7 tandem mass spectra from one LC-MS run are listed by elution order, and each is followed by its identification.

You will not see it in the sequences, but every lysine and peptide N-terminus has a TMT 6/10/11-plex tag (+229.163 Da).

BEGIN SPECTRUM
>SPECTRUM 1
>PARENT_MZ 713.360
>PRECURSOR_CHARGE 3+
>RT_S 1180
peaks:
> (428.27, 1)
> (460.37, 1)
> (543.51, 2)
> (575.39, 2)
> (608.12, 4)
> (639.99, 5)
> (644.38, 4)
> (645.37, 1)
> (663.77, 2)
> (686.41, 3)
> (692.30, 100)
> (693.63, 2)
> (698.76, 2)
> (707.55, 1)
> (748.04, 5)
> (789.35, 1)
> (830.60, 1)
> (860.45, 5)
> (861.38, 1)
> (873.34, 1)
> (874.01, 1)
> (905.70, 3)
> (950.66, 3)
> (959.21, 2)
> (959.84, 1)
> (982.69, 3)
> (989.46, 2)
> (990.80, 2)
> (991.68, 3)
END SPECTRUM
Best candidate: VVTDTDETELARQM(ox)ER
Chance of being right: 0.90
Species: Homo sapiens
Neutral mass: 2137.058 Da
Peak assignments: 639.99 y10++ | 644.38 b4 | 645.37 b4 13C | 748.04 y12++ | 860.45 b6 | 861.38 b6 13C | 905.70 y15++ | 982.69 b15++

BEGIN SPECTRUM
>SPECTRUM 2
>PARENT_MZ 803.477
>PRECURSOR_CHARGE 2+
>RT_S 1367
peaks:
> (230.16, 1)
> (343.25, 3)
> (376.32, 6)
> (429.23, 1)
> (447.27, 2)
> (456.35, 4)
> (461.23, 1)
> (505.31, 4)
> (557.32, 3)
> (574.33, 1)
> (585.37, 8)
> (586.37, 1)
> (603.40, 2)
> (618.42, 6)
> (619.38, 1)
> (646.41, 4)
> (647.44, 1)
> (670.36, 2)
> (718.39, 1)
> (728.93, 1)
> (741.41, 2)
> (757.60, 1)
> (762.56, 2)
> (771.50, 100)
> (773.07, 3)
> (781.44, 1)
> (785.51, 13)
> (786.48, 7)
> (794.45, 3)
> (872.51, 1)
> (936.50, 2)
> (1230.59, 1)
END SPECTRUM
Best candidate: AQGAIAM(ox)ASIAK
Chance of being right: 0.90
Species: Homo sapiens
Neutral mass: 1604.939 Da
Peak assignments: 376.32 y1 | 447.27 y2 | 557.32 b4 | 670.36 b5 | 718.39 y5 | 741.41 b6 | 794.45 p-H2O++

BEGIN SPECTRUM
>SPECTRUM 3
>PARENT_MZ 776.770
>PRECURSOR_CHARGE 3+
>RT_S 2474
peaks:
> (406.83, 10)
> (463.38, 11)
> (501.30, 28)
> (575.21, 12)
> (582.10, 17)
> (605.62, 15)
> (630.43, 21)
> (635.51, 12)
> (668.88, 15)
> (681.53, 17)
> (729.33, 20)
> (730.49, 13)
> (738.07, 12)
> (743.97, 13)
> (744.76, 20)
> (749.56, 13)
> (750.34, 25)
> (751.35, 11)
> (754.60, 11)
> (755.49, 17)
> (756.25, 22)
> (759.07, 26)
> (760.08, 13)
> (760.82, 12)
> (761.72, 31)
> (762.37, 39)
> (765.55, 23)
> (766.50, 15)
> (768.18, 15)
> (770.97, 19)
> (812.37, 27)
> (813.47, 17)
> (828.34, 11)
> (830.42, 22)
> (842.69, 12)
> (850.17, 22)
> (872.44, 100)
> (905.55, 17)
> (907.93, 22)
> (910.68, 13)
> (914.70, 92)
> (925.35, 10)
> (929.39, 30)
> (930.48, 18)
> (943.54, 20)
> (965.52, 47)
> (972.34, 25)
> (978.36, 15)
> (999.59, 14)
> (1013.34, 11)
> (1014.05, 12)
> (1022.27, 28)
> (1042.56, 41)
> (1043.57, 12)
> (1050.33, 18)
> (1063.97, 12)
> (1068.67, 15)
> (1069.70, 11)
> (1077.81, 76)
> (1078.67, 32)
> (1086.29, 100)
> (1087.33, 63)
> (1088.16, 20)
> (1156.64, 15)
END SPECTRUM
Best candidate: GVDEVTIVNILTNRSNAQR
Chance of being right: 0.99
Species: Homo sapiens
Neutral mass: 2327.288 Da
Peak assignments: 501.30 b3 | 575.21 y5 | 630.43 b4 | 729.33 b5 | 770.97 p-H2O+++ | 812.37 b6-H2O | 813.47 b6-H2O 13C | 830.42 b6 | 850.17 y15++ | 914.70 y16++ | 943.54 b7 | 972.34 y17++ | 978.36 b16++ | 1042.56 b8 | 1043.57 b8 13C | 1077.81 b18++ | 1156.64 b9

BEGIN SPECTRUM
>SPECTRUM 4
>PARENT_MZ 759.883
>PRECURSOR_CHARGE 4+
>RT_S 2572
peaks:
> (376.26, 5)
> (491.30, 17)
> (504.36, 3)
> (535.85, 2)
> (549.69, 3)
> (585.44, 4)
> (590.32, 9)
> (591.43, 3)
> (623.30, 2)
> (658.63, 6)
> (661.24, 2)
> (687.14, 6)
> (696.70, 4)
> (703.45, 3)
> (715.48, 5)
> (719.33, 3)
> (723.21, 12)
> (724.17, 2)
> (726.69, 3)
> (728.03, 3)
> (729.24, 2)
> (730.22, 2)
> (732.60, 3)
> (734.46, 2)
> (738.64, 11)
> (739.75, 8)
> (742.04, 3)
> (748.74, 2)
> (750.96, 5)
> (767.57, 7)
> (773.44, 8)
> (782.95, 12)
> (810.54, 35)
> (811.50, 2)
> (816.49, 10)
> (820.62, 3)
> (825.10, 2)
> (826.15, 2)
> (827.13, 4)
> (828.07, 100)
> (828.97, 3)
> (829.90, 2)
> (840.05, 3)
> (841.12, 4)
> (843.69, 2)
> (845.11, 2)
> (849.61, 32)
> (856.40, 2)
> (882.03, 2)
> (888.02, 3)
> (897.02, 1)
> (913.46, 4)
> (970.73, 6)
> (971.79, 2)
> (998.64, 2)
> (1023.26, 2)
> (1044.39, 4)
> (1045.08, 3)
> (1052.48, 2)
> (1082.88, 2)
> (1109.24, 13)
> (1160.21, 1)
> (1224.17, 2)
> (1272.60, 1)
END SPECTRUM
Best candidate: YLVM(ox)DEADRILNM(ox)DFETEVDK
Chance of being right: 0.99
Species: Homo sapiens
Neutral mass: 3035.503 Da
Peak assignments: 376.26 y1 | 491.30 y2 | 590.32 y3 | 591.43 y3 13C | 719.33 y4 | 734.46 b4-H2O | 782.95 b11++ | 820.62 y5 | 840.05 b12++ | 849.61 y12++ or b5-H2O | 913.46 b13++ | 1044.39 b15++ | 1109.24 b16++ | 1224.17 b18++

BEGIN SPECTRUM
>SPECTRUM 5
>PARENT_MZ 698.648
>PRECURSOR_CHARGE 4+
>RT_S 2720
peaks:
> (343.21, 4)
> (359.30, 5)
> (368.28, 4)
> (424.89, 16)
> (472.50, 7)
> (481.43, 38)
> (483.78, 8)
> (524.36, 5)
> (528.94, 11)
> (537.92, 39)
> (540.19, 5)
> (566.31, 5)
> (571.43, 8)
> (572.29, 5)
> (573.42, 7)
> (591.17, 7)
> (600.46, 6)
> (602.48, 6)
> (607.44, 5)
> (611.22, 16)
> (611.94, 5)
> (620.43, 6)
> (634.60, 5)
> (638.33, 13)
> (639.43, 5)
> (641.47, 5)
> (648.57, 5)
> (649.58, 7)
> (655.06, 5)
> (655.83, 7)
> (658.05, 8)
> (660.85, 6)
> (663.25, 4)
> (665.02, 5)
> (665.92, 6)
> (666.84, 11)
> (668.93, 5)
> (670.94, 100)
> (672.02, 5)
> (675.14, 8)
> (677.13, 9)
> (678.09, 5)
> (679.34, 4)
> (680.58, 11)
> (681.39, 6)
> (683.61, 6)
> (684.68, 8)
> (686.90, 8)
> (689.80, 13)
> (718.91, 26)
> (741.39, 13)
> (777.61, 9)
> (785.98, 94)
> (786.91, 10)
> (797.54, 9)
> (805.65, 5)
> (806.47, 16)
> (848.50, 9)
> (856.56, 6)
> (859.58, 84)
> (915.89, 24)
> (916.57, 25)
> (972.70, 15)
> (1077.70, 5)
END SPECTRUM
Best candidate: LPPTPLLLFPEEEATNGREGLLR
Chance of being right: 0.90
Species: Homo sapiens
Neutral mass: 2790.563 Da
Peak assignments: 343.21 b1 | 424.89 b6++ | 481.43 b7++ | 537.92 b8++ | 611.22 y16+++ | 620.43 b4-H2O | 638.33 b4 | 639.43 b4 13C | 718.91 y19+++ | 785.98 y14++ | 848.50 b6 | 859.58 y15++ | 915.89 y16++ | 972.70 y17++ | 1077.70 y19++

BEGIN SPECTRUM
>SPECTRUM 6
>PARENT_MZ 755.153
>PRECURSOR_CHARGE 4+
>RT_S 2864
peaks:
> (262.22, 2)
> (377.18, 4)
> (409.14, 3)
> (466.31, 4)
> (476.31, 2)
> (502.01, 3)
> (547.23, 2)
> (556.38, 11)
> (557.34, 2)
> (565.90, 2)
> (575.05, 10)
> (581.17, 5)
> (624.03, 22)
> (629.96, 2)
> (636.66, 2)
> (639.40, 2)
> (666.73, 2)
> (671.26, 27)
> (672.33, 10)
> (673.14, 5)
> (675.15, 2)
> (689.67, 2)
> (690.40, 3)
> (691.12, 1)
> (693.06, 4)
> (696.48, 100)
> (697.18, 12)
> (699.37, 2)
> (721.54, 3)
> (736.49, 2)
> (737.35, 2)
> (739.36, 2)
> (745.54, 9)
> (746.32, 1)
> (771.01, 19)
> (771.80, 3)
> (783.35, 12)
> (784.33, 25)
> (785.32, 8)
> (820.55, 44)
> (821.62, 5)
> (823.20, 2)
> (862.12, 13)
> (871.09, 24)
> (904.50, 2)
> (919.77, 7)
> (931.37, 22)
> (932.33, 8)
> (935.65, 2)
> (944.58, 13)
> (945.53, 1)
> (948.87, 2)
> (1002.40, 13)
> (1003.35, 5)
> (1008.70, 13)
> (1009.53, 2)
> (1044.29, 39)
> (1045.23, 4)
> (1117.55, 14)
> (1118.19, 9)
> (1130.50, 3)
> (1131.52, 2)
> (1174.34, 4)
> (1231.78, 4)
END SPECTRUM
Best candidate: IM(ox)SIVDPNRLGVVTFQAFIDFM(ox)SR
Chance of being right: 0.99
Species: Homo sapiens
Neutral mass: 3016.583 Da
Peak assignments: 409.14 y3 | 466.31 y7++ | 556.38 y4 | 557.34 y4 13C | 639.40 y10++ | 671.26 y5 | 690.40 b4 | 693.06 b10++ | 721.54 b11++ | 739.36 y12++ | 771.01 b12++ | 784.33 y6 | 785.32 y6 13C | 820.55 b13++ | 862.12 b14-H2O++ | 871.09 b14++ | 904.50 b6 | 931.37 y7 | 932.33 y7 13C | 935.65 b15-H2O++ | 944.58 b15++ | 1002.40 y8 | 1003.35 y8 13C | 1008.70 b16++ | 1044.29 b17++ | 1117.55 b18++ | 1130.50 y9 | 1131.52 y9 13C | 1174.34 b19++ | 1231.78 b20++

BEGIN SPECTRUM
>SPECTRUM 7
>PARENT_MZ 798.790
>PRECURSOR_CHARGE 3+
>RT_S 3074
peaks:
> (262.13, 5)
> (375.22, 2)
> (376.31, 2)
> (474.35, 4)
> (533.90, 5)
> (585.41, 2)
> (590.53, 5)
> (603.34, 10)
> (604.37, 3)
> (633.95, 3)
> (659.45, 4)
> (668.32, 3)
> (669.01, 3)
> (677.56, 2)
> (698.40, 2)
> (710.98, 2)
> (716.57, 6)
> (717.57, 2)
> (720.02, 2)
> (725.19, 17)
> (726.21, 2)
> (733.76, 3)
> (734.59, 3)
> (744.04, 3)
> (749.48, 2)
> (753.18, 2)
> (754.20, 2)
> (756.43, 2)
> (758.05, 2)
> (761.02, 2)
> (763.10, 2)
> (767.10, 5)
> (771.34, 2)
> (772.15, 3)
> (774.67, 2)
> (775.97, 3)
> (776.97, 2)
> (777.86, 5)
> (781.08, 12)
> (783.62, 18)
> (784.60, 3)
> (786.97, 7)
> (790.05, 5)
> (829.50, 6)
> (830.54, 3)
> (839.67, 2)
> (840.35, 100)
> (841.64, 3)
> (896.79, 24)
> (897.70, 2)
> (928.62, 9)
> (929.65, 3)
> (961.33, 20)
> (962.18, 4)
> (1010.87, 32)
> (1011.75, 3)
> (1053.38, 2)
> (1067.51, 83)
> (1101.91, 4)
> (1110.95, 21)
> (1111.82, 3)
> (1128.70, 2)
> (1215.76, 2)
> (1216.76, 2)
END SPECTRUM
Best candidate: HDLEDNLLSSLVILEVLSR
Chance of being right: 0.99
Species: Homo sapiens
Neutral mass: 2393.348 Da
Peak assignments: 262.13 y2 | 375.22 y3 | 474.35 y4 | 533.90 b7++ | 603.34 y5 | 604.37 y5 13C | 633.95 b9++ | 677.56 b10++ | 698.40 y6-H2O | 716.57 y6 | 717.57 y6 13C | 725.19 b11-H2O++ | 783.62 b12++ | 829.50 y7 | 830.54 y7 13C | 840.35 b13++ | 896.79 b14++ | 928.62 y8 | 929.65 y8 13C | 961.33 b15++ | 1010.87 b16++ | 1067.51 b17++ | 1110.95 b18++ | 1128.70 y10 | 1215.76 y11 | 1216.76 y11 13C

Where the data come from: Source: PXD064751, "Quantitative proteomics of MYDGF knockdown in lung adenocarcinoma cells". The sample comes from Homo sapiens. Proteolysis: trypsin. Precursors were fragmented using CID; instrument: Orbitrap Fusion Lumos. The fragment scans are low resolution (about ±0.5 m/z).